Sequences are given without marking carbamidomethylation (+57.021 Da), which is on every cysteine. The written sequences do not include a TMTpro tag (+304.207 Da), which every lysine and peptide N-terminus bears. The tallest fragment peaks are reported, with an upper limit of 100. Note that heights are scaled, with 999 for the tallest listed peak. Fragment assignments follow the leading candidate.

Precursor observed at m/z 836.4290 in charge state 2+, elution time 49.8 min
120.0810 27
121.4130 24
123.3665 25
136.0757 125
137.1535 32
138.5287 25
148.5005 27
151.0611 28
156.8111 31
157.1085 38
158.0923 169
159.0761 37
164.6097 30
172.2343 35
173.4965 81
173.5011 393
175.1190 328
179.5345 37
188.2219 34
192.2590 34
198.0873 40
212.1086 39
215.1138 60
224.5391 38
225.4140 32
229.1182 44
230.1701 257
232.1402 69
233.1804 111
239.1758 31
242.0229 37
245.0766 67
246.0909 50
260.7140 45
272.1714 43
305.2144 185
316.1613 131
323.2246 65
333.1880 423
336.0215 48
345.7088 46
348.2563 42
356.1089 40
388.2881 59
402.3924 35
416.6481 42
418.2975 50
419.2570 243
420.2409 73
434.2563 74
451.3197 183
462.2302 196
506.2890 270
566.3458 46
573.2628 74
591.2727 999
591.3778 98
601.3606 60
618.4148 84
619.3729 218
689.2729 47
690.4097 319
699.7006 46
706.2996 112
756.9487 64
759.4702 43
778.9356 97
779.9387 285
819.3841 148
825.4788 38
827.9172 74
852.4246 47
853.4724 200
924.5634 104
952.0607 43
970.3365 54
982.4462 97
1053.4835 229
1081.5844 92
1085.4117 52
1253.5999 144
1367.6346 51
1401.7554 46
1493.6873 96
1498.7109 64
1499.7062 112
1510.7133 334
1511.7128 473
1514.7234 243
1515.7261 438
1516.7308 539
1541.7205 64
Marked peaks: 136.0757 -> immonium Y | 157.1085 -> y1-H2O | 158.0923 -> y1-NH3 | 159.0761 -> int. TG | 175.1190 -> y1 | 215.1138 -> y2-NH3 | 229.1182 -> int. LD | 232.1402 -> y2 | 245.0766 -> int. DE | 305.2144 -> intact tag | 316.1613 -> y3-NH3 | 333.1880 -> y3 | 419.2570 -> b1 | 462.2302 -> y4 | 506.2890 -> b2 | 573.2628 -> y5-H2O | 591.2727 -> y5 | 591.3778 -> a3 | 601.3606 -> b3-H2O | 619.3729 -> b3 | 689.2729 -> y6-NH3 | 690.4097 -> b4 | 706.2996 -> y6 | 819.3841 -> y7 | 825.4788 -> a5 | 827.9172 -> precursor-NH3(2+) | 853.4724 -> b5 | 982.4462 -> y8 | 1053.4835 -> y9 | 1081.5844 -> b7 | 1253.5999 -> y11
Best candidate: NSIAYLDEETGR, almost certain
Modified residues: only the fixed ones | Molecular formula: C65[13C]7H115N17[15N]2O26 | Share of listed intensity explained: 48% | Bond coverage: 11 of 11 | From protein: Collagen alpha-2(I) chain (Col1a2, P02466) | Species: Rattus norvegicus | Measured neutral mass: 1670.843 Da | Stretches of unproven order: none

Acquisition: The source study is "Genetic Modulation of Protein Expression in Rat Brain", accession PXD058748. organism=Rattus norvegicus. The digesting enzyme was trypsin. Instrument and fragmentation method: Orbitrap Fusion, HCD.